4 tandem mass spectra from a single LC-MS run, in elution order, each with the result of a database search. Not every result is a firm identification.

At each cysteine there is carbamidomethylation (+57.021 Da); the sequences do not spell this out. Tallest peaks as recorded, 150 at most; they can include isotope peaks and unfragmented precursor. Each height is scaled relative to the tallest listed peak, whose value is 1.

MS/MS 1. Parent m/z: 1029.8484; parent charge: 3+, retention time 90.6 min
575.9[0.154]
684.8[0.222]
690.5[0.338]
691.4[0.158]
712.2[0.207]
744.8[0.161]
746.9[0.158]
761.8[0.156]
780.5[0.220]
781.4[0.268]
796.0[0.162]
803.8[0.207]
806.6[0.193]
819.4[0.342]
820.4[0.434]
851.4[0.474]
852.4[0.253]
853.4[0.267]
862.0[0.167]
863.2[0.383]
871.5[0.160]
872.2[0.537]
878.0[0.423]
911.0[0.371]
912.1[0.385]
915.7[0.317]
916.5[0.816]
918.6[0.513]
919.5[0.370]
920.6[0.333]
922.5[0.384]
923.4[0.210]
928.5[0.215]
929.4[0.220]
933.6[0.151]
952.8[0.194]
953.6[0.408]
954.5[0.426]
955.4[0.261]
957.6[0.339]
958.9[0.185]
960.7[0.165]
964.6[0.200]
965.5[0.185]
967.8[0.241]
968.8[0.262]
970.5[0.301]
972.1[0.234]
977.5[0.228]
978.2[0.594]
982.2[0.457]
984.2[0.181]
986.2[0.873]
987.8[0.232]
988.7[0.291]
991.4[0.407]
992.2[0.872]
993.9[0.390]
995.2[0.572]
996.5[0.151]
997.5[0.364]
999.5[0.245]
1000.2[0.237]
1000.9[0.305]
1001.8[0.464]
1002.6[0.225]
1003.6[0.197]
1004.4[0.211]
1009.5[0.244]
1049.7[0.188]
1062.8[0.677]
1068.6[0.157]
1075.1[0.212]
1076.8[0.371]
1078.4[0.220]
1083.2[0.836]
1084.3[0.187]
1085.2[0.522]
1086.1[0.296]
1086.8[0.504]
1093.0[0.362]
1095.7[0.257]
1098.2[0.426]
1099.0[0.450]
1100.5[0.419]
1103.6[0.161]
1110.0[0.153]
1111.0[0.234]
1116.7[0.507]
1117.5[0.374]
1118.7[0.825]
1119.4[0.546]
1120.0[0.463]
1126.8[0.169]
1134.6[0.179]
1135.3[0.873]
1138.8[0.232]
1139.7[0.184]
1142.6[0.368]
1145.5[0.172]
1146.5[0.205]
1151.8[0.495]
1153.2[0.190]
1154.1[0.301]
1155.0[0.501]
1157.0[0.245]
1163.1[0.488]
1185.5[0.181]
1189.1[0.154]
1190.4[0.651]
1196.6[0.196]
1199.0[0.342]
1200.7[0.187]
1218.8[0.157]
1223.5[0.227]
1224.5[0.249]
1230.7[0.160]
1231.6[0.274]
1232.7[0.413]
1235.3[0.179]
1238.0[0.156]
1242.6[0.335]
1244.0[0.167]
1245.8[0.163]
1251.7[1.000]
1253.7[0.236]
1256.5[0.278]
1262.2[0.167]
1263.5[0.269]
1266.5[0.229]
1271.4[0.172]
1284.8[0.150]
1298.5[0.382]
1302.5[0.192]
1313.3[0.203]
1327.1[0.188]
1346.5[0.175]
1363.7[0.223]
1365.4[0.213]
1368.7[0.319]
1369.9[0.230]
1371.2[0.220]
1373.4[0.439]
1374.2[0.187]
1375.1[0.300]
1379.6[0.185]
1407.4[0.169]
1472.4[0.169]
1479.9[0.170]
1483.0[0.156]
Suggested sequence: DLIDEGHAATQLVNQLHDVVVENNLSDK picked at isotope +1
Assignment confidence: 75%
Not ruled out: DLIDEGHAATQLVN[+0.9840]QLHDVVVENNLSDK 5%; something unlisted 20%
Annotated peaks for the first candidate: 690.5 is y_6, 819.4 is y_7, 918.6 is y_8, 1116.7 is y_10, 1231.6 is y_11, 1368.7 is y_12, 912.1 is y_16++, 968.8 is y_17++, 1083.2 is y_19++, 1118.7 is y_20++, 1154.1 is y_21++, 1373.4 is y_25++, 780.5 is b_7, 851.4 is b_8, 922.5 is b_9, 1363.7 is b_13, 928.5 is b_17++, 986.2 is b_18++, 1085.2 is b_20++, 1313.3 is b_24++, 1369.9 is b_25++, 1134.6 is b_11-NH3 or b_21++, 691.4 is y_6 M+1, 852.4 is b_8 M+1, 919.5 is y_8 M+1, 923.4 is b_9 M+1, 1117.5 is y_10 M+1

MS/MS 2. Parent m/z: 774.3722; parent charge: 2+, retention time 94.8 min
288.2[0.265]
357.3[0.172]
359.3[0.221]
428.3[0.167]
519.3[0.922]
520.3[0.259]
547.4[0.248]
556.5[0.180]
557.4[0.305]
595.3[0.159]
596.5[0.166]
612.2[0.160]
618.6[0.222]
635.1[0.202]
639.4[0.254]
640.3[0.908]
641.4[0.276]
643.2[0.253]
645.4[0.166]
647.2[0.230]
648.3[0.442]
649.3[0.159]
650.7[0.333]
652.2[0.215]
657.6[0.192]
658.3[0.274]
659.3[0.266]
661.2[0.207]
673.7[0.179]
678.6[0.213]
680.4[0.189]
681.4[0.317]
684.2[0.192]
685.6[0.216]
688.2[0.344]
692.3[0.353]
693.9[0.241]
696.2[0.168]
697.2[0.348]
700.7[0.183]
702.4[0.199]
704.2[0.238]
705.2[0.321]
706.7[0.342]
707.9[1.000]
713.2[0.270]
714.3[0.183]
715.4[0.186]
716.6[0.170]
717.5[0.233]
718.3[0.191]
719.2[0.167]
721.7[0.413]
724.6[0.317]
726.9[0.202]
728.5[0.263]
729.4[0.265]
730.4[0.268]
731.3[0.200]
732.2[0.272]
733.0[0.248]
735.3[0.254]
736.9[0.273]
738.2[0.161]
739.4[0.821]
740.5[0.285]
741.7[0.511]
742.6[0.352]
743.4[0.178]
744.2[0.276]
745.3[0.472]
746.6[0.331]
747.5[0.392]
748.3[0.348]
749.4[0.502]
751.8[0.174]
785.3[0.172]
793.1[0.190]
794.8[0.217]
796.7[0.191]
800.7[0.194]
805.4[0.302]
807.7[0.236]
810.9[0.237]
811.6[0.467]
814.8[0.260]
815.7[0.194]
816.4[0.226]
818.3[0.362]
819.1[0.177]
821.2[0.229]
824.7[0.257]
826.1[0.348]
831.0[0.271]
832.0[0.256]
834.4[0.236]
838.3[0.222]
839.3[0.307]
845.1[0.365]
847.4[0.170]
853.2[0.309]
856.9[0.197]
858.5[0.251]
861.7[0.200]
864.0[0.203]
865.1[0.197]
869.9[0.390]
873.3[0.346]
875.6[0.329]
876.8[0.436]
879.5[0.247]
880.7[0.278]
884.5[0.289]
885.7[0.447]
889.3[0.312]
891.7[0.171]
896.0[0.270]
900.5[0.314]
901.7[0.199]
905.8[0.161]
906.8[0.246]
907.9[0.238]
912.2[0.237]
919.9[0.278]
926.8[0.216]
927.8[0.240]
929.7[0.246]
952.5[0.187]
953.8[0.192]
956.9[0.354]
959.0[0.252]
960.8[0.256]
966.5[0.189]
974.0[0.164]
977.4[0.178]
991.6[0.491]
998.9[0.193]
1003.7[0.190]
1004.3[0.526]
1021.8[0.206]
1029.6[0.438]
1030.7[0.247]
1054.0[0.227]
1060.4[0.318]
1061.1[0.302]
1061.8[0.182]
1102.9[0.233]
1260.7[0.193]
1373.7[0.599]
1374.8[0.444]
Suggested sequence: [+43.0058]-LEAAETLEECALR
Assignment confidence: 40%
Not ruled out: something unlisted 60%
Annotated peaks: 288.2 is y_2, 359.3 is y_3, 519.3 is y_4, 648.3 is y_5, 991.6 is y_8, 357.3 is b_3, 428.3 is b_4, 557.4 is b_5, 658.3 is b_6, 900.5 is b_8, 1029.6 is b_9, 1260.7 is b_11, 1373.7 is b_12, 520.3 is y_4 M+1, 649.3 is y_5 M+1, 901.7 is b_8 M+1, 1030.7 is b_9 M+1, 1374.8 is b_12 M+1

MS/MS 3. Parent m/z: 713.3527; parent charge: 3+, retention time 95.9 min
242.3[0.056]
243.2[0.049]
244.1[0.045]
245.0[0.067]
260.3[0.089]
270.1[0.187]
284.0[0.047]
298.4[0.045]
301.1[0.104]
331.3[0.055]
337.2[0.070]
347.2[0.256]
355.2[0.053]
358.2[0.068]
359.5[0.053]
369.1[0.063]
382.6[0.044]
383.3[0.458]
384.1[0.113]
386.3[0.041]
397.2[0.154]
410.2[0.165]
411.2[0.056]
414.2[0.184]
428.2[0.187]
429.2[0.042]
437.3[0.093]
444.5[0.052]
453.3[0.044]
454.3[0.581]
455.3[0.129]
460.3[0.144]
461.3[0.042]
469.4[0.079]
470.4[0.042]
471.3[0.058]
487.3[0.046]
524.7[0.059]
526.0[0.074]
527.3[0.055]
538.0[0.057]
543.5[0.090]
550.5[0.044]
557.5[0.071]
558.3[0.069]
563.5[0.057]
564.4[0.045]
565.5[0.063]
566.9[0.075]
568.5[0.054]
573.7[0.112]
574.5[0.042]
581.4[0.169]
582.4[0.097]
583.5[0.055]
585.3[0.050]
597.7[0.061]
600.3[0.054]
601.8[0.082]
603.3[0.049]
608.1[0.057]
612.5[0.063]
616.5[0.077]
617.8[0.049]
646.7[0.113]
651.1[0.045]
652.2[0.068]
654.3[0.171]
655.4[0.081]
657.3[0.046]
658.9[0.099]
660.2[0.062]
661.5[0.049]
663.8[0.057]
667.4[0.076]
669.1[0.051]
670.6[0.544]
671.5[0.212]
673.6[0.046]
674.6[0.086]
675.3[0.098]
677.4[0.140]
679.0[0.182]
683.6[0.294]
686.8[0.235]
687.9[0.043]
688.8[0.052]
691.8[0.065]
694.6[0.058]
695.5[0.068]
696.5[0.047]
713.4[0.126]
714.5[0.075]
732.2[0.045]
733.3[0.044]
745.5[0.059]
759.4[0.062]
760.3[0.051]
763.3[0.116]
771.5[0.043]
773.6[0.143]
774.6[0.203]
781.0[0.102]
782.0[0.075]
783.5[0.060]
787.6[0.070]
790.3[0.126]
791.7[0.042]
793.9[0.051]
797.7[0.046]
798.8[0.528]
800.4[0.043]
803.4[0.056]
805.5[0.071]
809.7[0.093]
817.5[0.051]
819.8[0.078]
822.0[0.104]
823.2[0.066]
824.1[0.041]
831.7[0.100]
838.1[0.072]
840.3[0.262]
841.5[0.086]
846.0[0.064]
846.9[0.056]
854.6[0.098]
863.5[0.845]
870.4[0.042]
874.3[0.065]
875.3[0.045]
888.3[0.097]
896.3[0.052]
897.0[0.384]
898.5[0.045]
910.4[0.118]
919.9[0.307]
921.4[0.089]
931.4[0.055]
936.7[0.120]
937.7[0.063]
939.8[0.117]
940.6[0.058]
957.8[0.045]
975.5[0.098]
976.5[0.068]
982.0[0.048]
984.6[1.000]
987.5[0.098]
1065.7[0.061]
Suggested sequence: [+43.0058]-QEIECQNQEYSLLLSIK
Assignment confidence: 75%
Not ruled out: something unlisted 25%
Annotated peaks: 260.3 is y_2, 347.2 is y_3, 460.3 is y_4, 773.6 is y_7, 936.7 is y_8, 654.3 is y_11++, 798.8 is y_13++, 919.9 is y_15++, 301.1 is b_2, 414.2 is b_3, 601.8 is b_9++, 683.6 is b_10++, 987.5 is b_16-H2O++, 675.3 is a_5, 461.3 is y_4 M+1, 937.7 is y_8 M+1

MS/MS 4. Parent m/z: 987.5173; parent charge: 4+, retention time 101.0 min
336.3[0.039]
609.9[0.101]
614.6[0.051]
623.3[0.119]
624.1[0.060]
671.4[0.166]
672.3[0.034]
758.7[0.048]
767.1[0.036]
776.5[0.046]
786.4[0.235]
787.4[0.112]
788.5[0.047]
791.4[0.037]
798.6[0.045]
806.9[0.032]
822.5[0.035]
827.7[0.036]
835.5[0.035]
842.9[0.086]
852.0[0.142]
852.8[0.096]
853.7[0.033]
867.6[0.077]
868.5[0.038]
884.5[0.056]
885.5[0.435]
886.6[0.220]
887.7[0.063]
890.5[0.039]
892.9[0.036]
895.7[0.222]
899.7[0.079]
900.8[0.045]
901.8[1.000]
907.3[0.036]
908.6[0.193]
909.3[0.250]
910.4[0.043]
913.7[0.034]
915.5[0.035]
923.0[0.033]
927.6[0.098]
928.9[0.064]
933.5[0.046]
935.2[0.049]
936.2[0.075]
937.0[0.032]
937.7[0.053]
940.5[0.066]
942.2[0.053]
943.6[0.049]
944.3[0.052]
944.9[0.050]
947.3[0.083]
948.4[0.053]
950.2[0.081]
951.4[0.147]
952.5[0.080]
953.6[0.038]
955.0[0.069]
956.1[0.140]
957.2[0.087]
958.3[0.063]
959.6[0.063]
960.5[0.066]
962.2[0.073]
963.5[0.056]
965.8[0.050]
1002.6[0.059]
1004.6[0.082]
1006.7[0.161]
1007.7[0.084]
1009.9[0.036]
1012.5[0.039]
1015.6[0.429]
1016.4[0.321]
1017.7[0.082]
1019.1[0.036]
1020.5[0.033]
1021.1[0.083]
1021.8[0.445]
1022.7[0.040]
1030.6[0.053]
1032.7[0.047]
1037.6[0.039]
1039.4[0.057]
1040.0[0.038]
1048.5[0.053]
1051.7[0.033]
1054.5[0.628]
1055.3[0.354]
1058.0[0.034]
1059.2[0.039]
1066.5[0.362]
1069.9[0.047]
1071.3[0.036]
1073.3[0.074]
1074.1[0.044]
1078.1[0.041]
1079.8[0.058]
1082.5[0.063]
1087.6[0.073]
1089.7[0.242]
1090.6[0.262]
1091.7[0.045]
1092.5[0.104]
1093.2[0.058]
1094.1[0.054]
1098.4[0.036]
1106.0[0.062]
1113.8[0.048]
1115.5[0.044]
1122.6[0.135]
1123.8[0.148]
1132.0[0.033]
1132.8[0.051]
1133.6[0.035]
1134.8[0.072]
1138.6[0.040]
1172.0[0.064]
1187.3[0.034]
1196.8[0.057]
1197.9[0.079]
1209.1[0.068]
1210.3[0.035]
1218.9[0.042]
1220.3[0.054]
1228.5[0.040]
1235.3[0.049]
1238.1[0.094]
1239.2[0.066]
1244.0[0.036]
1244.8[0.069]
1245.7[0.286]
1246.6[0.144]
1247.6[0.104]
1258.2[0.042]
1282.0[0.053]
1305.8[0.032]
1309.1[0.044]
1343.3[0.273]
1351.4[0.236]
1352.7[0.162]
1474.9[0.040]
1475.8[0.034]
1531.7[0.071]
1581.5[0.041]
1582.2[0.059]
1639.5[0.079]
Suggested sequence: SFFQAATEHLLPMGTALPLLEAQAATHTLVDPITGQR picked at isotope +1
Assignment confidence: 80%
Not ruled out: SFFQAATEHLLPMGTALPLLEAQ[+0.9840]AATHTLVDPITGQR 5%; something unlisted 15%
Annotated peaks for the first candidate: 671.4 is y_6, 786.4 is y_7, 885.5 is y_8, 1017.7 is y_19++, 1066.5 is y_20++, 1122.6 is y_21++, 1351.4 is y_26++, 1238.1 is y_35+++, 1245.7 is b_11, 623.3 is b_11++, 852.0 is b_16++, 908.6 is b_17++, 950.2 is b_27+++, 1054.5 is b_30+++, 1004.6 is b_19-H2O++, 672.3 is y_6 M+1, 787.4 is y_7 M+1, 886.6 is y_8 M+1, 1246.6 is b_11 M+1

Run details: Organism of origin: Homo sapiens. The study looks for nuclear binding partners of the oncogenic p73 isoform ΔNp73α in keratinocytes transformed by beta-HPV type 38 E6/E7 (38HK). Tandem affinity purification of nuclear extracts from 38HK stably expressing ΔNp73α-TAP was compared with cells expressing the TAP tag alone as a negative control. Recorded for this sample: strain: 38HK (HPV38 E6/E7-transformed keratinocytes); material: nuclear protein extract; extract: tandem affinity purification (IgG then calmodulin). Peptides were produced with trypsin as the protease. Spectra were acquired by CID fragmentation; the instrument was LTQ Orbitrap Elite. Low-resolution MS/MS; allow 0.5 m/z on fragment masses.